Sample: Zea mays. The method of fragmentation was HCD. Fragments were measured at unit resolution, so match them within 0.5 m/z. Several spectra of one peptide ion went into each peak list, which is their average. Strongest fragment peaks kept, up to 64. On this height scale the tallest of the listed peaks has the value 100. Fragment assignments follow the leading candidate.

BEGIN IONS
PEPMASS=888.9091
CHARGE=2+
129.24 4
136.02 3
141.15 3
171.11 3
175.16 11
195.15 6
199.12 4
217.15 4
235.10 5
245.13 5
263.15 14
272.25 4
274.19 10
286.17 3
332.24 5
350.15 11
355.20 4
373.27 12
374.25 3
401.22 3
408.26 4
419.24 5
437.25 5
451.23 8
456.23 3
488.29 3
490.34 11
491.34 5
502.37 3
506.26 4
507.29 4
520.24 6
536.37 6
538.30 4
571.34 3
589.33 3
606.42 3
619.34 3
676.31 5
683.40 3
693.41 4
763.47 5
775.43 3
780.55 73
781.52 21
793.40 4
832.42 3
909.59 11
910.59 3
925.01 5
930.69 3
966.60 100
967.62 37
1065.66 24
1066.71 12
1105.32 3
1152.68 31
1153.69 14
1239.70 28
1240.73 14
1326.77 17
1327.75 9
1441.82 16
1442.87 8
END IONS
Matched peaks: 175.16 -> y1 +R, 274.19 -> y2 +V, 373.27 -> y3 +V, 536.37 -> y4 +Y, 683.40 -> y5 +F, 780.55 -> y6 +P, 909.59 -> y7 +E, 966.60 -> y8 +G, 1065.66 -> y9 +V, 1152.68 -> y10 +S, 1239.70 -> y11 +S, 1326.77 -> y12 +S, 1441.82 -> y13 +D, 451.23 -> b4, 538.30 -> b5 +S, 763.47 -> y6-NH3, 171.11 -> b2-H2O, 520.24 -> b5-H2O, 793.40 -> b8-H2O, 136.02 -> Y immonium, 374.25 -> y3 13C, 781.52 -> y6 13C, 910.59 -> y7 13C, 967.62 -> y8 13C, 1066.71 -> y9 13C, 1153.69 -> y10 13C, 1240.73 -> y11 13C, 1327.75 -> y12 13C, 1442.87 -> y13 13C
Peptide: TSM[Oxidation]DSSSVGEPFYVVR
Assignment confidence: very high, 99%
Formula: C76H117N19O28S
Calculated mass: 1775.8036 Da
Backbone bonds with an ion: 13 of 15
Residues the ladder does not order: T1-M3